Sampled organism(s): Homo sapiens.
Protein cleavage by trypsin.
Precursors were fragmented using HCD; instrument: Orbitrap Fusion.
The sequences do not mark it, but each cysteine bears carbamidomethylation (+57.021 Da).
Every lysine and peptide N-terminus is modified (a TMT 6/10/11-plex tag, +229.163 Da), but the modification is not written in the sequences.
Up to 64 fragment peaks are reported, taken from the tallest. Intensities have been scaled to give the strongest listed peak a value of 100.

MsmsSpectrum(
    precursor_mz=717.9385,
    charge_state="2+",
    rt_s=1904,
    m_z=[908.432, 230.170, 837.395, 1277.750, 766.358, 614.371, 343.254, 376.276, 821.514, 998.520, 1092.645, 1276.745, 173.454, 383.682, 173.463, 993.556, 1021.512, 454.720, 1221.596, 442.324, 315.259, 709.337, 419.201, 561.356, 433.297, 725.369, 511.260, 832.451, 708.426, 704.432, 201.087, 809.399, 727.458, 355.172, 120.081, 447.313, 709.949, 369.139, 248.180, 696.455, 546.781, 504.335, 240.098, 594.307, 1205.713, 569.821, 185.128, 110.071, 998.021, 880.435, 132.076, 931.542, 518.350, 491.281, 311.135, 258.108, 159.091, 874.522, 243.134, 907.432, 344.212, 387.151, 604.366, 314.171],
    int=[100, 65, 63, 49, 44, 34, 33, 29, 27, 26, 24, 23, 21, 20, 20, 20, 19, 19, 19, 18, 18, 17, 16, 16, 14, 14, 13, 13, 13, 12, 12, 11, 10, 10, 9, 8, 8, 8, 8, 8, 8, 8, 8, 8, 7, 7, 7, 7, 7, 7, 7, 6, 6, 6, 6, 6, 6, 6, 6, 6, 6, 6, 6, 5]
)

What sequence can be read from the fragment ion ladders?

A precursor at m/z 717.9385 with charge 2+ means a neutral mass of 1433.862 Da.

y ions in order from the C-terminus, measured from water plus a proton (19.018):
y1 376.276: +357.258 = K(+229.16)
y2 433.297: +57.021 = G
y3 504.335: +71.038 = A
y4 561.356: +57.021 = G
y5 708.426: +147.070 = F
y6 821.514: +113.088 = L/I
y8 993.556: +172.042 = a gap, perhaps D + G
The gap from the last y ion to the whole peptide (MH+) is 441.31, which corresponds to a gap, perhaps L/I + V, after taking off the terminal +229.16

We read the b series from the N-terminus, starting from a proton (1.007):
b1 343.254: +342.247 = L/I with the terminal +229.16
b2 442.324: +99.070 = V
b4 614.371: +172.047 = a gap, perhaps D + G
b5 727.458: +113.087 = L/I
b6 874.522: +147.064 = F
b7 931.542: +57.020 = G
Final b -> MH+ less water: 485.32 = a gap, perhaps K(+229.16) + Q

These steps get as far as LV[172.047]LFGAGK, leaving the gaps open. I and L are not distinguished.

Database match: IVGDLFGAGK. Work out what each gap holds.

The gap of 172.047 is GD, calculated 172.048.
The peptide's calculated mass is 1433.865 Da.

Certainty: near certain, 99%
Assignments:
| m/z | ion |
|---|---|
| 376.28 | y1 +K |
| 433.30 | y2 +G |
| 504.34 | y3 +A |
| 561.36 | y4 +G |
| 708.43 | y5 +F |
| 821.51 | y6 +L |
| 993.56 | y8 +GD |
| 343.25 | b1 +I |
| 442.32 | b2 +V |
| 614.37 | b4 +GD |
| 727.46 | b5 +L |
| 874.52 | b6 +F |
| 931.54 | b7 +G |
| 315.26 | a1 |
| 120.08 | immonium F |
| 230.17 | whole tag |